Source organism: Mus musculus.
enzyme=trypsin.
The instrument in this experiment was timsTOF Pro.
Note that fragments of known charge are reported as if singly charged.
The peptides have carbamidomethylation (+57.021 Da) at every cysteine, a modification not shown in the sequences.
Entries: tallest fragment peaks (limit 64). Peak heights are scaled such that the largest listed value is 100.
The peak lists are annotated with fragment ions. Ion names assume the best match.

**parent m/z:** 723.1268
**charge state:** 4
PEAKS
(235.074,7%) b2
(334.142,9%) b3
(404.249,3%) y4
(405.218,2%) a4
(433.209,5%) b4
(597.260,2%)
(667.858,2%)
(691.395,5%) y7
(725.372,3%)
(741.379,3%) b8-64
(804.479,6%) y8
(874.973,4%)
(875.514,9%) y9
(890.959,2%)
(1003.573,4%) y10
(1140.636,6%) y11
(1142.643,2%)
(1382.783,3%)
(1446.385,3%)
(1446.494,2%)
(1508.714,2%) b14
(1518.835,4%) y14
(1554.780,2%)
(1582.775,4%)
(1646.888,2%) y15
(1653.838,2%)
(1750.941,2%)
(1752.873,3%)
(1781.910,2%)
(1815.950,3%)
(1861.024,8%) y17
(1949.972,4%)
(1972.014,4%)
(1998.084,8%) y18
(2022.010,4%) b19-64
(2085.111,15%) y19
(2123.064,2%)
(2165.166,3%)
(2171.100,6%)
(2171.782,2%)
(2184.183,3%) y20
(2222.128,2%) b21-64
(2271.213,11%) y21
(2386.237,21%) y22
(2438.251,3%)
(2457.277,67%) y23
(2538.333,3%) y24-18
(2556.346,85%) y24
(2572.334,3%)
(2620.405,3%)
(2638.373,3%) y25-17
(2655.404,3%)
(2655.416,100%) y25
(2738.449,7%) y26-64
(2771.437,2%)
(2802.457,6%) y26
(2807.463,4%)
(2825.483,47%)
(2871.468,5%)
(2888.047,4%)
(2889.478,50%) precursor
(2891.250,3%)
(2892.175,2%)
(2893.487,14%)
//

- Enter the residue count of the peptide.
  It contains 27 residues.

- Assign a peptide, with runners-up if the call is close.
  SM[Oxidation]VVADSVSHITQHLQHQALSSISVAK [99%]